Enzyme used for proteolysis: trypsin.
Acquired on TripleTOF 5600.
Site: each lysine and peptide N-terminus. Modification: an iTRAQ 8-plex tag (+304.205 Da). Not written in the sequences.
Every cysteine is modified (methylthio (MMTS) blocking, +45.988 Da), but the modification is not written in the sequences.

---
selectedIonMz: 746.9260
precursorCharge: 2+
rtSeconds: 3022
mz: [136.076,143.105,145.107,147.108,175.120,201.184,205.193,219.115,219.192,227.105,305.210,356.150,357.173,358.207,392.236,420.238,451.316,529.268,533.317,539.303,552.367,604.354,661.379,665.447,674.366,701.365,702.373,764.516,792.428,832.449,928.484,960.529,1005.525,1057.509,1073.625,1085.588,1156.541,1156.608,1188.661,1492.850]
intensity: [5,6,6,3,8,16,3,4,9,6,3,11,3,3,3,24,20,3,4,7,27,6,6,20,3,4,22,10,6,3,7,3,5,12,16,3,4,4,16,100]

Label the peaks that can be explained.
175.120 [y1+], 305.210 [whole tag], 358.207 [y3-NH3+], 420.238 [b1+], 533.317 [b2+], 661.379 [b3+], 792.428 [b4+], 960.529 [y8+], 1005.525 [b6+], 1073.625 [y9+], 1492.850 [precursor+]

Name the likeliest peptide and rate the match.
DLQMVNISLR (0.99)

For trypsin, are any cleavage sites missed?
Count: 0.

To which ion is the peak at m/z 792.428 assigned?
Assignment for m/z 792.428: b4+, i.e. the first 4 residues (DLQM), charge 1+.

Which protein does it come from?
Prohibitin-2 (PHB2, Q99623), residues 98 to 107.